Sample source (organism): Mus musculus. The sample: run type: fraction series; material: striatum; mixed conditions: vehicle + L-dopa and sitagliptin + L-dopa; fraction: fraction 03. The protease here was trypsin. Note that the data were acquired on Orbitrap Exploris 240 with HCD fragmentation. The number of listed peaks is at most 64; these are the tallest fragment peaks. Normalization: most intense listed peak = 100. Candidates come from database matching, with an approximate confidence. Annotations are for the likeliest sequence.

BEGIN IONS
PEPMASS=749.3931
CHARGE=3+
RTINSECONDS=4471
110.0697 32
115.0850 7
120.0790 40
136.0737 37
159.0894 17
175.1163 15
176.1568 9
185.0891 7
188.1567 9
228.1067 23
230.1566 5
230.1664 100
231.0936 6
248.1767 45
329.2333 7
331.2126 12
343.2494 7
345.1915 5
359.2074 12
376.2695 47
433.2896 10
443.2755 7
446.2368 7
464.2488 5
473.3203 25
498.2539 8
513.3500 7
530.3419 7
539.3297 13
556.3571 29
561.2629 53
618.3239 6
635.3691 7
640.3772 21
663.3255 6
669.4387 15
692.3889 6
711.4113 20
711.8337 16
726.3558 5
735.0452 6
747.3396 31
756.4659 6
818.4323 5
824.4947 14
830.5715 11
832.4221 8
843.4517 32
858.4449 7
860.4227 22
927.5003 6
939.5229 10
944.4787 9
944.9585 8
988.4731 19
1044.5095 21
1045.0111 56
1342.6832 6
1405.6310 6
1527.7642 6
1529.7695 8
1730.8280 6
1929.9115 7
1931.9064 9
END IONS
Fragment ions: [(136.0737, "immonium Y"), (159.0894, "immonium W"), (230.1664, "tag ion"), (331.2126, "a1"), (359.2074, "b1"), (376.2695, "y1"), (446.2368, "b2"), (539.3297, "y2"), (561.2629, "b3"), (640.3772, "y3"), (711.4113, "y4"), (711.8337, "b9++"), (747.3396, "b4"), (824.4947, "y5"), (832.4221, "a5"), (843.4517, "y11++"), (860.4227, "b5"), (939.5229, "y6"), (944.4787, "y13++"), (988.4731, "b6"), (1405.6310, "b9-NH3")]
Top hit: [TMT6plex]-ESDWLQYRDLATYK[TMT6plex] (firm)
PTMs: a TMT 6/10/11-plex tag on the N-terminus and a TMT 6/10/11-plex tag on K14 | Elemental formula: C97[13C]8H158N22[15N]2O30 | Theoretical neutral mass: 2245.1785 Da | Error: -9.3 ppm | Explained intensity: 49% | Cleavages seen: 12 of 13 | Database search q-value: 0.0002 | Precursor neutral mass: 2245.157 Da